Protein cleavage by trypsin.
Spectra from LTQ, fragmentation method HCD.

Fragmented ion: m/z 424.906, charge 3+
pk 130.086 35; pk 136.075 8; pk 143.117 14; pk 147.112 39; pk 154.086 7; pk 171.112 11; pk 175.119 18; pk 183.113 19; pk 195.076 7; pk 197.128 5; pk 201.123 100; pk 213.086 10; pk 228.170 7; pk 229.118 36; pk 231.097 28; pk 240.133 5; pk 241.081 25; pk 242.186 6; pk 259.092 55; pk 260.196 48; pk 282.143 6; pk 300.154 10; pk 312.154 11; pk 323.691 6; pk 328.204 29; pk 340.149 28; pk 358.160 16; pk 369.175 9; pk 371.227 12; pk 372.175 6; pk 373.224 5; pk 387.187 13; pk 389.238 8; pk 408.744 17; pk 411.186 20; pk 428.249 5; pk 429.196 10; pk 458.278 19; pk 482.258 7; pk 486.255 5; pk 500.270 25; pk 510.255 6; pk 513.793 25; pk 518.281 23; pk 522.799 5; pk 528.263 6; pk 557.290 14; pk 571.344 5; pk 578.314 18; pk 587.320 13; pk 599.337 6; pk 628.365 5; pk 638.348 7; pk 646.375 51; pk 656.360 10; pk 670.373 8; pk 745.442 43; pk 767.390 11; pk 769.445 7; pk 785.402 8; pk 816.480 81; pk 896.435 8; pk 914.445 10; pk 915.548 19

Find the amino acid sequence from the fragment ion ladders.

Neutral precursor mass: 1271.696 Da, from m/z 424.906 at charge 3+.

y ions read from the C-terminal end; the starting point is water plus a proton (19.018):
y1 147.112: +128.094 = K
y2 260.196: +113.084 = L/I
y3 389.238: +129.042 = E
y4 518.281: +129.043 = E
y5 646.375: +128.094 = K
y6 745.442: +99.067 = V
y7 816.480: +71.038 = A
y8 915.548: +99.068 = V
Delta (MH+ - last y): 357.16 = an unresolved gap

b series read N-terminus first; origin at a proton (1.007):
b2 229.118: +228.111 = a gap consistent with D + L/I, or E + V, or M + P
b3 358.160: +129.042 = E
b5 528.263: +170.103 = a gap consistent with A + V, or G + L/I

Result: [228.111]EVAVKEELK, incomplete where a mass is shown. I and L are not distinguished.

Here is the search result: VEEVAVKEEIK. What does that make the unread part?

- VE: calculated 228.111, observed 228.111
Whole peptide: calculated 1271.697 Da, measured 1271.696.

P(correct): 99%
Interpreted peaks: y1-NH3 = 130.086 | internal VA-CO = 143.117 | y1 = 147.112 | internal VA = 171.112 | a2 = 201.123 | internal VK = 228.170 | b2 = 229.118 | internal EE-CO = 231.097 | internal EE-H2O = 241.081 | y2-H2O = 242.186 | internal EE = 259.092 | y2 = 260.196 | internal EVA-H2O = 282.143 | internal EVA = 300.154 | y5^2 = 323.691 | b3-H2O = 340.149 | b3 = 358.160 | internal KEE-H2O = 369.175 | y3-H2O = 371.227 | internal EEI = 372.175 | y6^2 = 373.224 | internal KEE = 387.187 | y3 = 389.238 | y7^2 = 408.744 | internal AVKE = 428.249 | internal EEVA = 429.196 | y8^2 = 458.278 | internal VKEE = 486.255 | y4-H2O = 500.270 | b5-H2O = 510.255 | y9-H2O^2 = 513.793 | y4 = 518.281 | y9^2 = 522.799 | b5 = 528.263 | y10-H2O^2 = 578.314 | y10^2 = 587.320 | y5-H2O = 628.365 | y5 = 646.375 | y6 = 745.442 | y7 = 816.480 | y8 = 915.548